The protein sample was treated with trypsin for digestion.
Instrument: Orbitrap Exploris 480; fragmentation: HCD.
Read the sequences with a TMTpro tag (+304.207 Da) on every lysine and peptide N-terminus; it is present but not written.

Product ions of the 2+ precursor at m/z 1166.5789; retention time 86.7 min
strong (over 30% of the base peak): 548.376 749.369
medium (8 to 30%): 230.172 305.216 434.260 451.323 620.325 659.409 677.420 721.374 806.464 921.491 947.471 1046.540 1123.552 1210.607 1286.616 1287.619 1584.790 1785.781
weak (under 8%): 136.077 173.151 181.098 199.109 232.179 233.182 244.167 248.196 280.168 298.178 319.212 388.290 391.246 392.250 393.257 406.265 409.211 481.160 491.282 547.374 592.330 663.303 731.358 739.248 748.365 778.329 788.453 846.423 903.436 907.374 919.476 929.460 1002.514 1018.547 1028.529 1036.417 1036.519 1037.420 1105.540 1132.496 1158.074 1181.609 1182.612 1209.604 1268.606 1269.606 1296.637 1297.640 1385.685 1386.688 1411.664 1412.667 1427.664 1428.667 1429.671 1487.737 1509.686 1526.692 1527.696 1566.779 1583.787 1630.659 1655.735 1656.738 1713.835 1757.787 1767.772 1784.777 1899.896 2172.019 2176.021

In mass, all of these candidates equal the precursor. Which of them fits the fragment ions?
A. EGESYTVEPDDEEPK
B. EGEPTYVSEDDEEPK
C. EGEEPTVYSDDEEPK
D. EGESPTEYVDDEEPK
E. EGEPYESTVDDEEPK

C
b and y ions with a match: 14 for A, 14 for B, 23 for C, 15 for D and 14 for E.

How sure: 0.99
Peak assignments: 451.323 = y1, 548.376 = y2, 677.420 = y3, 806.464 = y4, 921.491 = y5, 1036.519 = y6, 1123.552 = y7, 1286.616 = y8, 1385.685 = y9, 1583.787 = y11, 434.260 = b1, 491.282 = b2, 620.325 = b3, 749.369 = b4, 846.423 = b5, 947.471 = b6, 1046.540 = b7, 1209.604 = b8, 1296.637 = b9, 1411.664 = b10, 1526.692 = b11, 1655.735 = b12, 1784.777 = b13, 659.409 = y3-H2O, 788.453 = y4-H2O, 1105.540 = y7-H2O, 1268.606 = y8-H2O, 731.358 = b4-H2O, 929.460 = b6-H2O, 1028.529 = b7-H2O, 406.265 = a1, 592.330 = a3, 721.374 = a4, 919.476 = a6, 1018.547 = a7, 1181.609 = a8, 1158.074 = p-NH3++, 181.098 = int. PT-H2O, 199.109 = int. PT, 280.168 = int. PTV-H2O, 298.178 = int. PTV, 481.160 = int. YSDD, 663.303 = int. PTVYSD, 136.077 = immonium Y, 305.216 = tag ion, 1182.612 = a8 M+1, 1210.607 = b8 M+1, 1287.619 = y8 M+1, 1297.640 = b9 M+1, 1412.667 = b10 M+1